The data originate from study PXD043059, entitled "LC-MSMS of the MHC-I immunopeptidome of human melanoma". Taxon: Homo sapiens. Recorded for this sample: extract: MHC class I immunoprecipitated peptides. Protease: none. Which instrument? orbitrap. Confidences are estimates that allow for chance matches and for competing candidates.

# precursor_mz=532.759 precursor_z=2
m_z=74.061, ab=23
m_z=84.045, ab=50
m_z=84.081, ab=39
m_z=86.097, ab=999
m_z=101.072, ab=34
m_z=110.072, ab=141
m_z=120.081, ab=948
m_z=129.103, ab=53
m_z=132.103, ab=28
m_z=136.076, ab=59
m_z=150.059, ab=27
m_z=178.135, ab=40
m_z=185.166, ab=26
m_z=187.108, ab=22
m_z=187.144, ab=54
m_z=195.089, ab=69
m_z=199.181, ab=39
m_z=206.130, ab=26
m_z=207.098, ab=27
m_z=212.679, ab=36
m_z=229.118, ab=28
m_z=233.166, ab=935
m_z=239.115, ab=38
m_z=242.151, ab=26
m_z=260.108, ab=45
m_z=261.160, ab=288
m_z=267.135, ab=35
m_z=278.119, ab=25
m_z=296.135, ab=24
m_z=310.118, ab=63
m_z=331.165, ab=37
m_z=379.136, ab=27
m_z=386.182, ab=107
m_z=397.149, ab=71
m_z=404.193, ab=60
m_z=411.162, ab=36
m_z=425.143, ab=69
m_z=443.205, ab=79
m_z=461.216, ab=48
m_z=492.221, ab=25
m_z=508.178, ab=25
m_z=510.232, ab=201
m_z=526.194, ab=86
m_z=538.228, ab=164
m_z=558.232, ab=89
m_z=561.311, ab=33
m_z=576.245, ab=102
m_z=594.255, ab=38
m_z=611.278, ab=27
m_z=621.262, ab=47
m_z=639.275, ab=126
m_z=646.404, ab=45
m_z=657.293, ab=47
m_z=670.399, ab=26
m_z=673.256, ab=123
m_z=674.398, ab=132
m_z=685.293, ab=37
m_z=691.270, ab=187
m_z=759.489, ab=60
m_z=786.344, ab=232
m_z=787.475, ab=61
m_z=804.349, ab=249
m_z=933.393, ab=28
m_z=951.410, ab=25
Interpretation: LFLDDGHTF (0.99)
Explained intensity: 71%
Bonds covered: 6 of 8
Protein: Neutral alpha-glucosidase AB (GANAB, Q14697)
Position in protein: 844-852
Protein's organism: Homo sapiens
Residues whose order the peaks leave open: L1-F2, T8-F9
Fragment matches: 267.14 = y2 | 404.19 = y3 | 461.22 = y4 | 576.25 = y5 | 691.27 = y6 | 804.35 = y7 | 261.16 = b2 | 386.18 = y3-H2O | 443.21 = y4-H2O | 558.23 = y5-H2O | 673.26 = y6-H2O | 786.34 = y7-H2O | 233.17 = a2 | 195.09 = internal GH | 229.12 = internal LD | 239.12 = internal HT | 296.14 = internal GHT | 310.12 = internal DGH | 411.16 = internal DGHT | 425.14 = internal DDGH | 74.06 = imm. T | 86.10 = imm. L/I | 110.07 = imm. H | 120.08 = imm. F